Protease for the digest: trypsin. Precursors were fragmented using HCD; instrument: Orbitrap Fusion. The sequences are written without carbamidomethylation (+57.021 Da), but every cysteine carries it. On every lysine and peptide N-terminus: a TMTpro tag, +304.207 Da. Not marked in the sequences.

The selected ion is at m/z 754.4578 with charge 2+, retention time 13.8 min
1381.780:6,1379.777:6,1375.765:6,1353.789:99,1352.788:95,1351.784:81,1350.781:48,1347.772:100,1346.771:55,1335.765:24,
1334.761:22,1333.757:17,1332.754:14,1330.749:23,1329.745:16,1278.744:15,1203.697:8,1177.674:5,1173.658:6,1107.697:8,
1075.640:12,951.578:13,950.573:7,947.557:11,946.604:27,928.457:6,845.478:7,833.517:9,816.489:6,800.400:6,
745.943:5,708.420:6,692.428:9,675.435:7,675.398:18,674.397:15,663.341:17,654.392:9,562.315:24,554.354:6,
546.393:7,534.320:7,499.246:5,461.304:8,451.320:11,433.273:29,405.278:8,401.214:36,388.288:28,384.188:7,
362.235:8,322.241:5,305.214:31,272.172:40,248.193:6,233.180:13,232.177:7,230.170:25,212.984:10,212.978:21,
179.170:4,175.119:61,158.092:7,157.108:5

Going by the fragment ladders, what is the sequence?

The precursor is at m/z 754.4578, its charge is 2+, and its neutral mass is 1506.901 Da.

y ions: C-terminus first, starting mass water plus a proton (19.018):
y1 175.119: +156.101 = R
y3 401.214: +226.095 = possibly E + P
y4 833.517: +432.303 = K(+304.21)
y5 946.604: +113.087 = L/I
y6 1075.640: +129.036 = E
Last y ion to MH+: 432.27 = Q with the terminal +304.21

b series, read from the N-terminus, starting from a proton (1.007):
b1 433.273: +432.266 = Q with the terminal +304.21
b2 562.315: +129.042 = E
b3 675.398: +113.083 = L/I
b4 1107.697: +432.299 = K(+304.21)
From the end of the b ladder to the whole peptide (MH+, less water): 382.20 = an open gap

Result: QELK<gap 226.095>R, incomplete where a mass is shown. L = Leu or Ile.

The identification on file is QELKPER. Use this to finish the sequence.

Gap 226.095 -> PE (226.095)
Total: 1506.902 Da calculated, 1506.901 Da from the precursor.

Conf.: fairly confident, 95%
Explained peaks: 157.108: y1-H2O, 158.092: y1-NH3, 175.119: y1, 305.214: whole tag, 384.188: y3-NH3, 401.214: y3, 405.278: a1, 433.273: b1, 534.320: a2, 554.354: b4++, 562.315: b2, 675.398: b3, 675.435: int. ELK, 745.943: precursor-NH3++, 816.489: y4-NH3, 833.517: y4, 946.604: y5, 1075.640: y6, 1107.697: b4